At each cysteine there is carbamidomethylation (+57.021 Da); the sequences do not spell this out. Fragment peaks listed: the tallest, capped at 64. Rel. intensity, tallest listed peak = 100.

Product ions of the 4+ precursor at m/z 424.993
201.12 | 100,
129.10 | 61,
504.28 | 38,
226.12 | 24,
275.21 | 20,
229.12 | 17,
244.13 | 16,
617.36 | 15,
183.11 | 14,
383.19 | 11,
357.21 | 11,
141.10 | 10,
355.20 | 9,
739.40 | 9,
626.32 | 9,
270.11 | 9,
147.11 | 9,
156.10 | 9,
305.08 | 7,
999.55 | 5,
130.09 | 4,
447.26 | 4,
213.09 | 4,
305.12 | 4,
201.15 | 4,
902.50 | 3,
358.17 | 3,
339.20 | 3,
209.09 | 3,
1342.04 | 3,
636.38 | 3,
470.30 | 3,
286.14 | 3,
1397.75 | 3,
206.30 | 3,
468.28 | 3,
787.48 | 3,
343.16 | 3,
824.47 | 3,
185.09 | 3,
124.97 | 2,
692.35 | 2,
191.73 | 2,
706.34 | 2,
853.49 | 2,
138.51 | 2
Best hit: DLLDKIPDGLIGGDKK
Certainty: 0.99
Modified residues: none; Elemental formula: C75H129N19O25; Theoretical neutral mass: 1695.9407 Da; Explained intensity: 72%; Bonds covered: 9 of 15; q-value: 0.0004; Protein: Uncharacterized protein (SMACR_02856, A0A8S8ZPR3); Position in protein: 317-332; Species: Sordaria macrospora; Measured neutral mass: 1695.943 Da; Order taken from the database: D1-L2, L3-I6, G9-L10, G13-D14
What each peak is: {"y1": 147.11, "y2": 275.21, "y4": 447.26, "y5": 504.28, "y6": 617.36, "y8": 787.48, "y9": 902.50, "y10": 999.55, "b2": 229.12, "y1-18": 129.10, "y1-17": 130.09, "y5-17^2": 244.13, "y7-17^2": 357.21, "a2": 201.12, "internal PD-28": 185.09, "internal PD": 213.09, "internal PDG": 270.11, "internal DGL": 286.14, "internal IGGD": 343.16, "internal GGDK": 358.17, "internal IPDG": 383.19, "internal LLDK": 470.30}

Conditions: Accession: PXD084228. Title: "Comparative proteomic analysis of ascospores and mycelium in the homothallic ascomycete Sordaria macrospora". Species sampled: Sordaria macrospora. The study compares the proteomes of wild-type Sordaria macrospora sexual spores (ascospores) and vegetative mycelium to understand spore stress resistance. Three biological replicates per stage were analysed by label-free quantitative LC-MS after gel fractionation of each sample. Sample details: genotype: wild type; medium: SWG medium. Proteins were cut into peptides with trypsin. MS2 spectra: HCD, acquired on Q Exactive HF.